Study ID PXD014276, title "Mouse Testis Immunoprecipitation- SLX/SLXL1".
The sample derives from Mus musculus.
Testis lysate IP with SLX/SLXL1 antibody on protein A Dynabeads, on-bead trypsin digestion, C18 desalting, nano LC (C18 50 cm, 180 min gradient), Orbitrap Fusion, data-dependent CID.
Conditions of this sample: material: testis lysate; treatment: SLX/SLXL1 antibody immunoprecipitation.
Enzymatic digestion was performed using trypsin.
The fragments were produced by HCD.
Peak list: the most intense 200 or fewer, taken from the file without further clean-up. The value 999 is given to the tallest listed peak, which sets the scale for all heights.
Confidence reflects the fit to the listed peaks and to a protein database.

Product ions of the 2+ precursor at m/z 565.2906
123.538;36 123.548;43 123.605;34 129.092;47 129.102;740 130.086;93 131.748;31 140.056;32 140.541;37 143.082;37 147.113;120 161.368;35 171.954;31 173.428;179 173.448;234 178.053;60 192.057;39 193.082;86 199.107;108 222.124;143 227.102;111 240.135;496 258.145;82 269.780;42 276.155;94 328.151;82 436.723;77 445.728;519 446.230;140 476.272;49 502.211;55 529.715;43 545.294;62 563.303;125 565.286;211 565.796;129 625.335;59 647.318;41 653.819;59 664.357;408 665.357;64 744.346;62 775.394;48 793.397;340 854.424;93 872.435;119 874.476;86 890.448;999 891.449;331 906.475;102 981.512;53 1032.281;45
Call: [Gln->pyro-Glu]-QKPETSSLEK
Est. probability: 99%
PTMs: cyclisation to pyroglutamate on the N-terminus | Theoretical neutral mass: 1128.5663 Da | Backbone bonds with an ion: 7 of 9 | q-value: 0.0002 | Protein: Spindle and centriole-associated protein 1 (Spice1, Q8C804) | Organism: Mus musculus
Ions assigned:
129.102  y1-H2O+
130.086  y1-NH3+
147.113  y1+
199.107  int(PE-CO)
222.124  b2-H2O+
227.102  int(PE)
240.135  b2+
258.145  y2-H2O+
276.155  y2+
328.151  int(PET)
436.723  y8-H2O++
445.728  y8++
446.230  y8++ M+1
476.272  y4+
502.211  int(PETSS)
545.294  y5-H2O+
563.303  y5+
647.318  y6-NH3+
664.357  y6+
665.357  y6+ M+1
793.397  y7+
854.424  b8+
872.435  y8-H2O+
890.448  y8+
891.449  y8+ M+1